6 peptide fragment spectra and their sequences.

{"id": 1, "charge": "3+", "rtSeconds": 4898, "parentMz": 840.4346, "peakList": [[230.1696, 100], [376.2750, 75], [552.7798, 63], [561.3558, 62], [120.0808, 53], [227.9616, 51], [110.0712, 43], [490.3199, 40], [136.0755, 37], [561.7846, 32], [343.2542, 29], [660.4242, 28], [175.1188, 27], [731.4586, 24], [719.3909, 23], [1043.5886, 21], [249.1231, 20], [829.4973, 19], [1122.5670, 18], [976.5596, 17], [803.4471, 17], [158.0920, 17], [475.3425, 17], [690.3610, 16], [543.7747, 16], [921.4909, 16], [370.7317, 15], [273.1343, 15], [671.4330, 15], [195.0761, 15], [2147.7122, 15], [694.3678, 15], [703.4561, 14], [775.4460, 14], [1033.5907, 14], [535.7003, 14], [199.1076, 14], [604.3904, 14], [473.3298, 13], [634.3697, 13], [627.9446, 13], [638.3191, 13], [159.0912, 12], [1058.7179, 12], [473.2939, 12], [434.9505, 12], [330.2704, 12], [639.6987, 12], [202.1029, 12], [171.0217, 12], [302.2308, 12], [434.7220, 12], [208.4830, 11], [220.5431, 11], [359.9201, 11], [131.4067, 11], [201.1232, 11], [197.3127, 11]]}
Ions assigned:
  230.1696 cleaved tag
  376.2750 y1
  561.3558 y3
  120.0808 immonium F
  490.3199 b2
  343.2542 b1
  660.4242 y4
  731.4586 y5
  719.3909 b4
  1122.5670 b8
  690.3610 y11-H2O²⁺
  921.4909 b6
  473.2939 y2-NH3
ID: [TMT6plex]-LFNDTTNSMASETFAVANK[TMT6plex] [firm]
PTMs: a TMT 6/10/11-plex tag on the N-terminus and a TMT 6/10/11-plex tag on K19
Cleavages seen: 9 of 18

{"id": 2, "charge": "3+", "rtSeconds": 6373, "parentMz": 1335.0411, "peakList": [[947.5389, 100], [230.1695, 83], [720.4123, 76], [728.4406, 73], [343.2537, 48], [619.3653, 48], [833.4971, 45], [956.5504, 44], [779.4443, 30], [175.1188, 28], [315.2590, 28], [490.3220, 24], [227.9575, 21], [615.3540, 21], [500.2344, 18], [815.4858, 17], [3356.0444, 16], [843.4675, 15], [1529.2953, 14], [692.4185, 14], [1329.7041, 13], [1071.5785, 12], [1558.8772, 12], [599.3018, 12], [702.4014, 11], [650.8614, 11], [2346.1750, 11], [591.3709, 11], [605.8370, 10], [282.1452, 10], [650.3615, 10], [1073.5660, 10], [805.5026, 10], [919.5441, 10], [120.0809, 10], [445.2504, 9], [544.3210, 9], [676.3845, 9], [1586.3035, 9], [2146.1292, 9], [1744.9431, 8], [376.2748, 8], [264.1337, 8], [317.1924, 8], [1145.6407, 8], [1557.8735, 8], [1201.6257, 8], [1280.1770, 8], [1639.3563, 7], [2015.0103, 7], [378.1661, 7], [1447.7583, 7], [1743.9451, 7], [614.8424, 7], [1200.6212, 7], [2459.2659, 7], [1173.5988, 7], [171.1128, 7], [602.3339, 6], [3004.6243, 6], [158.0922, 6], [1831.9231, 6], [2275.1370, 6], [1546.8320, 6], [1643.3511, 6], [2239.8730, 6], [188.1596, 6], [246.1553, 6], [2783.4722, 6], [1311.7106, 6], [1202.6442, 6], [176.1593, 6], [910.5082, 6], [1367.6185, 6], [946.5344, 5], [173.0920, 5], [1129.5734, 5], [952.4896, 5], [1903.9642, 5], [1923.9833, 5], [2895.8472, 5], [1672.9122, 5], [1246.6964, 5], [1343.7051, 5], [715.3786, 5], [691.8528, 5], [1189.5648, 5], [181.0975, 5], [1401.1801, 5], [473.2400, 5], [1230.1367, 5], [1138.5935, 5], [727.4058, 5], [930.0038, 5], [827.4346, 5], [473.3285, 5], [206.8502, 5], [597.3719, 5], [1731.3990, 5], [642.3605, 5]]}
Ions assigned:
  947.5389 b6
  230.1695 cleaved tag
  720.4123 b4
  728.4406 y7
  343.2537 b1
  619.3653 b3
  833.4971 b5
  956.5504 y9
  779.4443 y12²⁺
  175.1188 y1
  315.2590 a1
  490.3220 b2
  615.3540 y6
  500.2344 int PTTAE
  815.4858 b5-H2O
  843.4675 y8
  692.4185 a4
  1071.5785 y10
  1558.8772 y12 M+1
  599.3018 int PTTAEV
  702.4014 b4-H2O
  591.3709 a3
  805.5026 a5
  919.5441 a6
  120.0809 immonium F
  445.2504 y4
  544.3210 y5
  1744.9431 y14 M+1
  317.1924 y3
  1145.6407 b8
  1557.8735 y12
  1201.6257 y11 M+1
  2015.0103 y16-NH3
  378.1661 int FET
  1743.9451 y14
  1200.6212 y11
  171.1128 int AV
  602.3339 int DK[TMT6plex]E
  158.0922 y1-NH3
  246.1553 y2
  173.0920 int TA
  952.4896 y15²⁺
  1903.9642 y15
  1672.9122 y13
  1246.6964 b9
  1343.7051 y22²⁺
ID: [TMT6plex]-IFETINPTTAEVIAEIQC[Carbamidomethyl]ADK[TMT6plex]EDIDIAVQAAR [firm]
PTMs: a TMT 6/10/11-plex tag on the N-terminus, carbamidomethylation on C18 and a TMT 6/10/11-plex tag on K21
Cleavages seen: 24 of 31

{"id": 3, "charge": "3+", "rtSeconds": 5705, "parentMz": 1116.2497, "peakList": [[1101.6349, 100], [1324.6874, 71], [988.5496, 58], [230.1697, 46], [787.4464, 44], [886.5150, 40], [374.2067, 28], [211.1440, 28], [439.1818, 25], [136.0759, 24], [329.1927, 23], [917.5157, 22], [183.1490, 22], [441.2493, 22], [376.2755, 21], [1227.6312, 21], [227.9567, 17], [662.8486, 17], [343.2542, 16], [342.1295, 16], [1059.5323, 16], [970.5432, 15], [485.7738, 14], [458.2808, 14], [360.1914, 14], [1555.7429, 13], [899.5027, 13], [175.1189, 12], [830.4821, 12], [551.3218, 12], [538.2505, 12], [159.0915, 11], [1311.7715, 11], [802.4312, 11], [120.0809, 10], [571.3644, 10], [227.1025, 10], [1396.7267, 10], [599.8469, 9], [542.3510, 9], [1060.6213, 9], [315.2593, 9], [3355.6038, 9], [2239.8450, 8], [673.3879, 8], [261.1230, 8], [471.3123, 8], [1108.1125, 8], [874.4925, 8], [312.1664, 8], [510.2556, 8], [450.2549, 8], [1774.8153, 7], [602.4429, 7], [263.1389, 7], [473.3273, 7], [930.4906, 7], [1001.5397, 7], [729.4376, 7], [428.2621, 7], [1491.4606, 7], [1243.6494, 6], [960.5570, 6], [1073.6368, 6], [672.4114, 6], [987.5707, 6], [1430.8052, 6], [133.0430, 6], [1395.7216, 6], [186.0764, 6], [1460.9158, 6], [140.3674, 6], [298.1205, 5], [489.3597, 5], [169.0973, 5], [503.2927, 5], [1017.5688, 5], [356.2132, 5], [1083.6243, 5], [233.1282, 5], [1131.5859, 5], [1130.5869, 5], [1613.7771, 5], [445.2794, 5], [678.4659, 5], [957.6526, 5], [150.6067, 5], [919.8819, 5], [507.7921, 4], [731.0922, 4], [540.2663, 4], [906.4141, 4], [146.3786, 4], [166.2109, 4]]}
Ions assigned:
  1101.6349 b9
  1324.6874 y12
  988.5496 b8
  230.1697 cleaved tag
  787.4464 y7
  886.5150 y8
  374.2067 int PLY
  211.1440 int LP
  439.1818 int PPED
  136.0759 immonium Y
  329.1927 y3
  917.5157 b7
  183.1490 int LP-CO
  1227.6312 y11
  662.8486 y12²⁺
  343.2542 b1
  342.1295 int PED
  970.5432 b8-H2O
  458.2808 b2
  360.1914 int VPY
  1555.7429 y14
  899.5027 b7-H2O
  175.1189 y1
  830.4821 b6
  538.2505 int PPEDV
  1311.7715 b11
  571.3644 b3
  227.1025 int PE
  315.2593 a1
  261.1230 int PY
  312.1664 y3-NH3
  263.1389 int YV
  1001.5397 y9
  729.4376 b5
  428.2621 y4
  960.5570 a8
  1073.6368 a9
  672.4114 b4
  133.0430 immonium C(cam)
  1395.7216 y13
  169.0973 int AP
  1083.6243 b9-H2O
  233.1282 int PY-CO
  1131.5859 y10 M+1
  1130.5869 y10
ID: [TMT6plex]-IDITGTSALPLYVSMC[Carbamidomethyl]APPEDVPYVVGPR [firm]
PTMs: a TMT 6/10/11-plex tag on the N-terminus and carbamidomethylation on C16
Cleavages seen: 21 of 28

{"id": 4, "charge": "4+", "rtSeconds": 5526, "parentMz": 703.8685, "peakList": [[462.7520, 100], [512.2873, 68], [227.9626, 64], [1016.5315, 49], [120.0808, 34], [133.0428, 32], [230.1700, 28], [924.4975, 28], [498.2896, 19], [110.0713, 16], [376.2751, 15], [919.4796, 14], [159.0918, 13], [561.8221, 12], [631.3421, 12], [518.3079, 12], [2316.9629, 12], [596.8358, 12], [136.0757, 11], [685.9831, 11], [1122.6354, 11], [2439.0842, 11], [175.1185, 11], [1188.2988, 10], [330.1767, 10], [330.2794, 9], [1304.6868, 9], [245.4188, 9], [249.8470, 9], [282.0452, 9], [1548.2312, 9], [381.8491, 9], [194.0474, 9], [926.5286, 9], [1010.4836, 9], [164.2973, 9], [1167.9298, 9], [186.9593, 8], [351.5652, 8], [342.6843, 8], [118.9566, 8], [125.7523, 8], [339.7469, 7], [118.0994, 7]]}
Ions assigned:
  462.7520 b6²⁺
  512.2873 b7²⁺
  1016.5315 y8
  120.0808 immonium F
  133.0428 immonium C(cam)
  230.1700 cleaved tag
  924.4975 b6
  110.0713 immonium H
  919.4796 y7
  159.0918 immonium W
  561.8221 b8²⁺
  518.3079 y4
  1122.6354 b8
  175.1185 y1
ID: [TMT6plex]-THIVEDVVC[Carbamidomethyl]C[Carbamidomethyl]AGIIPTNWPFVR [good]
PTMs: a TMT 6/10/11-plex tag on the N-terminus, carbamidomethylation on C9 and carbamidomethylation on C10
Cleavages seen: 7 of 21

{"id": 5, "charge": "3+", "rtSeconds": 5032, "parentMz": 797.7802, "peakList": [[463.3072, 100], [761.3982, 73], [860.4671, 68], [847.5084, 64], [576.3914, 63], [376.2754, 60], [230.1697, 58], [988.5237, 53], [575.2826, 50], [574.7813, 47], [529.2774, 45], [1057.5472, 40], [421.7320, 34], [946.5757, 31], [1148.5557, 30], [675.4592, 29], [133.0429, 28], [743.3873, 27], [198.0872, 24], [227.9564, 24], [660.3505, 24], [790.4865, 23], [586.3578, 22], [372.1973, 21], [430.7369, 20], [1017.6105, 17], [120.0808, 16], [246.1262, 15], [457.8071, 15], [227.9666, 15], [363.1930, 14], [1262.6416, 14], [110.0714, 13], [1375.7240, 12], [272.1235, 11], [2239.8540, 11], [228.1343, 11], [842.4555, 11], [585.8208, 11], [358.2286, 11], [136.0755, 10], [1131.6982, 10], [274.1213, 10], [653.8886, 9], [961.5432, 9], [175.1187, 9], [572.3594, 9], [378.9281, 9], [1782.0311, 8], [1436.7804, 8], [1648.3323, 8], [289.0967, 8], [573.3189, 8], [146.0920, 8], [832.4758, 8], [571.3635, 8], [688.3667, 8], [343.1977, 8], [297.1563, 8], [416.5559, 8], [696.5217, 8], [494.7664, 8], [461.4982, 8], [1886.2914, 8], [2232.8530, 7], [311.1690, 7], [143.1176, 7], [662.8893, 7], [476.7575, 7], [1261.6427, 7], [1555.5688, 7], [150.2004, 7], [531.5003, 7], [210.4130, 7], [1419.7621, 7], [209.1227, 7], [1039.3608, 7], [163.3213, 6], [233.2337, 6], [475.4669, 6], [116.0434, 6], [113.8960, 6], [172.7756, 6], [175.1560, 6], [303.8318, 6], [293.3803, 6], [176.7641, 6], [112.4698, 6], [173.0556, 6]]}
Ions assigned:
  463.3072 y2
  761.3982 b5
  860.4671 b6
  847.5084 y6
  576.3914 y3
  376.2754 y1
  230.1697 cleaved tag
  988.5237 b7
  946.5757 y7
  1148.5557 b8
  675.4592 y4
  133.0429 immonium C(cam)
  743.3873 b5-H2O
  660.3505 b4
  790.4865 y5
  1017.6105 y8
  246.1262 int C[Carbamidomethyl]I-CO
  272.1235 int VGD
  228.1343 int VQ
  842.4555 b6-H2O
  358.2286 b1
  274.1213 int C[Carbamidomethyl]I
  289.0967 int QC[Carbamidomethyl]
  573.3189 b3
  832.4758 a6
  1261.6427 b9
  173.0556 int GD
ID: [TMT6plex]-QQSSTVQC[Carbamidomethyl]ILAVGDVISK[TMT6plex] [firm]
PTMs: a TMT 6/10/11-plex tag on the N-terminus, carbamidomethylation on C8 and a TMT 6/10/11-plex tag on K18
Cleavages seen: 16 of 17

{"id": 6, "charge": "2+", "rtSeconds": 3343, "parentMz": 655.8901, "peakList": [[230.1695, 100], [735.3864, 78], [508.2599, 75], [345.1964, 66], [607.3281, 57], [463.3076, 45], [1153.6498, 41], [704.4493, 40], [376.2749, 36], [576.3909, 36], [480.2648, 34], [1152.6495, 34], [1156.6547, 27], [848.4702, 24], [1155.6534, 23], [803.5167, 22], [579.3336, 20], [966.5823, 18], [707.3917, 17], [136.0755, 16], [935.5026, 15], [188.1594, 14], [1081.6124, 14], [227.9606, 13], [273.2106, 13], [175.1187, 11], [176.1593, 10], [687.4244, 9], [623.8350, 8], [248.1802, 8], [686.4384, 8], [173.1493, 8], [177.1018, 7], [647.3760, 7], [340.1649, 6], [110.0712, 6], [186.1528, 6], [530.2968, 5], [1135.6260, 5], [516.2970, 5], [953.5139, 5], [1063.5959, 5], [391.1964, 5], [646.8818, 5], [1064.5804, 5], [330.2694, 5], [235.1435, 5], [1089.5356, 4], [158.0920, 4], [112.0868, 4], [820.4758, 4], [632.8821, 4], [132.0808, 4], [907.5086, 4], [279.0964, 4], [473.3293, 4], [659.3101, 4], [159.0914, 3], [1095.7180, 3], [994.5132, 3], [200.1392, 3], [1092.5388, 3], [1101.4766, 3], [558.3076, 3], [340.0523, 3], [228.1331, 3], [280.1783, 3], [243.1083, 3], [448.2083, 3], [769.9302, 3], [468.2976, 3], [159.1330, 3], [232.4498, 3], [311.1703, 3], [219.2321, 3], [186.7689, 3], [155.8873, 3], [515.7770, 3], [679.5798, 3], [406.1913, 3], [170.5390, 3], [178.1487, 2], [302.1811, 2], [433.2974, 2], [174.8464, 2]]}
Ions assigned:
  230.1695 cleaved tag
  735.3864 b4
  508.2599 b2
  345.1964 b1
  607.3281 b3
  463.3076 y2
  704.4493 y4
  376.2749 y1
  576.3909 y3
  480.2648 a2
  848.4702 b5
  803.5167 y5
  579.3336 a3
  966.5823 y6
  707.3917 a4
  136.0755 immonium Y
  935.5026 b6
  687.4244 y4-NH3
  686.4384 y4-H2O
  647.3760 precursor-NH3²⁺
  391.1964 int YVQ
  646.8818 precursor-H2O²⁺
  820.4758 a5
  907.5086 a6
  200.1392 int VQ-CO
  228.1331 int VQ
ID: [TMT6plex]-DYVQLSK[TMT6plex] [firm]
PTMs: a TMT 6/10/11-plex tag on the N-terminus and a TMT 6/10/11-plex tag on K7
Cleavages seen: 6 of 6

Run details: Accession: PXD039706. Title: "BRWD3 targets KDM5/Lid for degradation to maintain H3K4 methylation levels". Derived from Drosophila melanogaster. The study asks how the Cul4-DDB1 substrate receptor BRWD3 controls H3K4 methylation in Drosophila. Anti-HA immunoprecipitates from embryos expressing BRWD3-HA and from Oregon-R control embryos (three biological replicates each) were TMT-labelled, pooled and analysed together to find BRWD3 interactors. The sample: material: embryos; time: 18-24 h after egg laying; extract: anti-HA immunoprecipitation; mixed conditions: BRWD3-HA IP and Oregon-R control IP, 3 replicates each. Digestion was done with trypsin. Fragmentation: HCD; instrument: Orbitrap Fusion.